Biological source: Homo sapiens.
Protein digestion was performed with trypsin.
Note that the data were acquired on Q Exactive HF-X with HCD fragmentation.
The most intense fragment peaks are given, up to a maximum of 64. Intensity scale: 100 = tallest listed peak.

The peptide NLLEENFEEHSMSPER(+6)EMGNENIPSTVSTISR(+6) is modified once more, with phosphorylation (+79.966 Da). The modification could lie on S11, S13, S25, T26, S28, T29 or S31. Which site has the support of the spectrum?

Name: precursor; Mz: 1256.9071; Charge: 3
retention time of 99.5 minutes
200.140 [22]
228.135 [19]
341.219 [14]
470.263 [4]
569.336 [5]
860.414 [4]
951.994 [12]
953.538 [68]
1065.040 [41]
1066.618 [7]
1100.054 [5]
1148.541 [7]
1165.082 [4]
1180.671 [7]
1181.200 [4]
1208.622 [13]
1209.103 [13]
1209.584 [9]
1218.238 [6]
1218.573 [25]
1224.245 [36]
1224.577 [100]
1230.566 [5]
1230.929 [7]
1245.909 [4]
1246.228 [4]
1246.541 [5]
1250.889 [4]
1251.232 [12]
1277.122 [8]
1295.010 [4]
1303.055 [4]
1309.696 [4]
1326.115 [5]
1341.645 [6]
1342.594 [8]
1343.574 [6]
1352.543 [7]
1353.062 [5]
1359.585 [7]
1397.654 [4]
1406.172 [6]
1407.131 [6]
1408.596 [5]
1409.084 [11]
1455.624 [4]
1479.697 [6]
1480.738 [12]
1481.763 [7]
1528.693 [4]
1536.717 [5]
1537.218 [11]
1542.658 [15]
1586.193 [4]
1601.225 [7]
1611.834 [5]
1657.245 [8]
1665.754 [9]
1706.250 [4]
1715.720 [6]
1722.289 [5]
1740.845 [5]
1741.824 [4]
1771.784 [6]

Ion evidence (y20^2 at 1148.541 and b11 at 1342.594) fits S13, not S11. The evidence from y17^2 at 951.994, y9 at 953.538 and y19^2 at 1065.040 fits S13 and not S25. y17^2 at 951.994, y9 at 953.538 and y19^2 at 1065.040: consistent with S13, not with T26. The peptide is NLLEENFEEHSMS(ph)PER(+6)EMGNENIPSTVSTISR(+6); the site is S13.

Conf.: 99%
Annotation:
200.140  a2
228.135  b2
341.219  b3
470.263  b4
569.336  y5
860.414  b7
951.994  y17^2
953.538  y9
1065.040  y19^2
1066.618  y10
1148.541  y20^2
1165.082  y21-98^2
1180.671  y11
1181.200  y30^3
1224.245  p-98^3
1224.577  p-98^3 iso1
1250.889  p-18^3
1251.232  p-17^3
1277.122  y23-98^2
1295.010  b21^2
1303.055  b22-98^2
1309.696  y12
1326.115  y23^2
1341.645  y24-98^2
1342.594  b11
1359.585  b23-98^2
1406.172  y25-98^2
1408.596  b23^2
1455.624  b12-18
1479.697  y26-98^2
1528.693  y26^2
1536.717  y27-98^2
1537.218  y27-98^2 iso1
1542.658  b13-98
1601.225  y28-98^2
1611.834  y15
1665.754  y29-98^2
1706.250  y29-17^2
1722.289  y30-98^2
1740.845  y16